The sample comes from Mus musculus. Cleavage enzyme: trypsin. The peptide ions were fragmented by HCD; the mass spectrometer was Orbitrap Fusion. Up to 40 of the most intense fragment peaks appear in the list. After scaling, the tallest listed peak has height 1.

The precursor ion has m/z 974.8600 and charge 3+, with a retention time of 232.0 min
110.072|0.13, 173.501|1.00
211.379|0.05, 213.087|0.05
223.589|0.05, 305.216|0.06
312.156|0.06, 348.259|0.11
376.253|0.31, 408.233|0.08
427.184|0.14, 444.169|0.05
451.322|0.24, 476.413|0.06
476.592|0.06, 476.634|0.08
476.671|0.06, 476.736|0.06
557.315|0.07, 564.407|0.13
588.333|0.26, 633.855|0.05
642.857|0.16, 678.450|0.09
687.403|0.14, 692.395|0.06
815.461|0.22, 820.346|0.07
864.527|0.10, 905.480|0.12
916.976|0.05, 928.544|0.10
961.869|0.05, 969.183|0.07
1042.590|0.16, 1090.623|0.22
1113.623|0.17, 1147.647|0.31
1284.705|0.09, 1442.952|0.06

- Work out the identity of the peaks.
    110.072 Imm-H
  213.087 int. PD
  305.216 tag ion
  312.156 int. PDV
  348.259 a1
  376.253 b1
  427.184 int. PDVD
  451.322 y1
  564.407 y2
  588.333 b3
  633.855 y8-H2O^2
  642.857 y8^2
  678.450 y3
  687.403 b4
  692.395 y9^2
  815.461 b5
  864.527 y4
  905.480 y13^2
  916.976 b15^2
  928.544 b6
  969.183 precursor-NH3^3
  1042.590 b7
  1090.623 y6
  1113.623 b8
  1147.647 y7
  1284.705 y8

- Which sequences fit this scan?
  (+304.21)-APDVQLNAPDVDVHGPEWNLK(+304.21)
Estimated probability: 99%